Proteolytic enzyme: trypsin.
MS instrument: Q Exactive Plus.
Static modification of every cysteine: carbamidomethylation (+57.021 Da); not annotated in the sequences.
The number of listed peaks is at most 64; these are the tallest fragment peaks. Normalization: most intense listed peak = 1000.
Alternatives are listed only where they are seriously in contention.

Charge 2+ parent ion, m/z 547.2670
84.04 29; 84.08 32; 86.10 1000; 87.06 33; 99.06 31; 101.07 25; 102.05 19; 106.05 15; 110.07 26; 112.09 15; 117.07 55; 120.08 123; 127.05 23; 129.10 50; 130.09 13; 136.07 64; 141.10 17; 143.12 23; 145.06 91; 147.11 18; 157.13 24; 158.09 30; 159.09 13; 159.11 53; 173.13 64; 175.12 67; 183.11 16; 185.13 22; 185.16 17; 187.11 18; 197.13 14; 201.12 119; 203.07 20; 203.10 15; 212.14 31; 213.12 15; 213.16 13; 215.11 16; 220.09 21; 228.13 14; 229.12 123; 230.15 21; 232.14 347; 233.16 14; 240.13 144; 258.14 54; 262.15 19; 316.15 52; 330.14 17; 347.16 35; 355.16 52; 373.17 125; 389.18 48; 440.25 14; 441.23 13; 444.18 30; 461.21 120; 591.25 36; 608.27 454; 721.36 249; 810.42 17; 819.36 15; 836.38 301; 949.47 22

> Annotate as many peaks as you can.
175.12 y1 +R, 232.14 y2 +G, 347.16 y3 +D, 461.21 y4 +N, 608.27 y5 +F, 721.36 y6 +I, 836.38 y7 +D, 949.47 y8 +L, 145.06 b2 +GS, 258.14 b3 +L, 373.17 b4 +D, 158.09 y1-NH3, 215.11 y2-NH3, 330.14 y3-NH3, 444.18 y4-NH3, 591.25 y5-NH3, 819.36 y7-NH3, 127.05 b2-H2O, 240.13 b3-H2O, 355.16 b4-H2O, 117.07 a2, 230.15 a3, 173.13 internal-SL-CO, 183.11 internal-SL-H2O, 201.12 internal-SL, 229.12 internal-LD, 316.15 internal-SLD, 86.10 imm L/I, 87.06 imm N, 112.09 imm R-NH3, 120.08 imm F

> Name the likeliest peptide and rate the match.
GSLDIFNDGR
Conf.: 99%
Runners-up: none

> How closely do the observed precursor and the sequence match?
Theory gives m/z 547.2673; the error is then -0.5 ppm.

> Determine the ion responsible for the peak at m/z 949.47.
The signal at m/z 949.47 is annotated y8: the last 8 residues (LDIFNDGR), charge 1+.

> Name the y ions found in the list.
y1, y2, y3, y4, y5, y6, y7 and y8.

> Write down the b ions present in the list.
b2, b3 and b4.